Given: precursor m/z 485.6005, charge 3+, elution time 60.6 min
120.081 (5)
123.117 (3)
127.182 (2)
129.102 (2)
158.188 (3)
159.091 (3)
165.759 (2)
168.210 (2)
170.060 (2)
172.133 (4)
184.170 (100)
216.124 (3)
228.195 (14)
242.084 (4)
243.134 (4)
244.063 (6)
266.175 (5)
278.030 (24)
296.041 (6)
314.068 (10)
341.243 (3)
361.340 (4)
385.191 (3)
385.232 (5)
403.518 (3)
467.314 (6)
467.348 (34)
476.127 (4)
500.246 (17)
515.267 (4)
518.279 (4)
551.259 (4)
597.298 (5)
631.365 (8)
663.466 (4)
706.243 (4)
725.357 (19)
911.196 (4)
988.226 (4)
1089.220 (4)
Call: ERVDPAGVIEELK
ID confidence: strong
Molecular formula: C63H107N17O22
Theoretical neutral mass: 1453.7777 Da
Precursor mass error: +1.4 ppm
Matched intensity: 16%
From protein: NADH-quinone oxidoreductase subunit F (THSYN_24450, A0A2K8UH99)
Species: Candidatus Thiodictyon
Precursor neutral mass: 1453.780 Da
Order not fixed by the main ion series: E1-D4, A6-G7, E10-K13
Annotation: b7 at 725.357, b4 at 500.246, y5 at 631.365, b5 at 597.298, y4 at 518.279, y1-H2O at 129.102

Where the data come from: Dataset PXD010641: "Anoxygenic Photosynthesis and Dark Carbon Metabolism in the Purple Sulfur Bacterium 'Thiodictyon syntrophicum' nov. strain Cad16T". Origin (species): Candidatus Thiodictyon syntrophicum str. Cad16. Conditions of this sample: strain: Cad16T; genome: GCA_002813775.1; material: cells from in situ dialysis bag culture; medium: autotrophic Pfennig's medium II; setting: Lake Cadagno chemocline, in situ. Protein cleavage by trypsin. Peptides were fragmented with HCD and the spectra were recorded on Q Exactive.